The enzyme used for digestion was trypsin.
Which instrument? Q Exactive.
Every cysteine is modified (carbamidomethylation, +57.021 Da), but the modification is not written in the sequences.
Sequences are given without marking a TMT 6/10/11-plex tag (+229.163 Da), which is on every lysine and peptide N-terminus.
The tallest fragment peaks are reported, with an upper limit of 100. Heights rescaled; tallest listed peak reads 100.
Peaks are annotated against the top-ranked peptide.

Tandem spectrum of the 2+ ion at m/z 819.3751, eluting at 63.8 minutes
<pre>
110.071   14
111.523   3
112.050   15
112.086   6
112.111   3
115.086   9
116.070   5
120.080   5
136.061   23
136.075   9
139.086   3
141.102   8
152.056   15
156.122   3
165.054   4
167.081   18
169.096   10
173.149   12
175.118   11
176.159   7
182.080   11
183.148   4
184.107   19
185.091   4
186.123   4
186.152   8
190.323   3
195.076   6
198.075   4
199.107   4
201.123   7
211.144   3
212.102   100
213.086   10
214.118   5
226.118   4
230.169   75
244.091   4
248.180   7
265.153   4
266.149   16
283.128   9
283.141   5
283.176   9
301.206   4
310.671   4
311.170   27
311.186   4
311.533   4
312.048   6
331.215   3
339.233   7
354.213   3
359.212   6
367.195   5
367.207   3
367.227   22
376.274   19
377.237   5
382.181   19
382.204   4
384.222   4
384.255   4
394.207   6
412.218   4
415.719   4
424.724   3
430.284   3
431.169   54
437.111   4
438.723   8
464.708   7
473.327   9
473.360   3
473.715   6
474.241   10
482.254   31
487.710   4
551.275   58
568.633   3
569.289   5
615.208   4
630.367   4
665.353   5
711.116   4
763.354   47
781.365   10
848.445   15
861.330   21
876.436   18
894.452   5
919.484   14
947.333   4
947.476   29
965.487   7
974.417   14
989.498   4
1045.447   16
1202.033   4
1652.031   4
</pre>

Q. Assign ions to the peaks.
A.
immonium H	110.071
immonium Y	136.075
y1	182.080
cleaved tag	230.169
y2	283.128
APN internal	283.141
PNV internal	311.170
a1	339.233
b1	367.227
APNV internal	382.204
PNVT internal	412.218
b6-H3PO4²⁺	438.723
b7-H3PO4²⁺	474.241
b2	482.254
b6²⁺	487.710
b3-H3PO4	551.275
b5-H3PO4	763.354
b5	861.330
b6-H3PO4	876.436
b7-H3PO4	947.476
b6	974.417
y9	989.498
b7	1045.447

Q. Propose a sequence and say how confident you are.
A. HDS(ph)PDLAPNVTY
Confidence in the match: 0.99

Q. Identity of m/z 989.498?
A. It is y9 at m/z 989.498: the last 9 residues (PDLAPNVTY), charge 1+.

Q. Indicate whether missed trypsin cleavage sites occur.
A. Missed cleavages: none.

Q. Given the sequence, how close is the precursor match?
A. Calculated m/z: 819.3741; error: +1.2 ppm.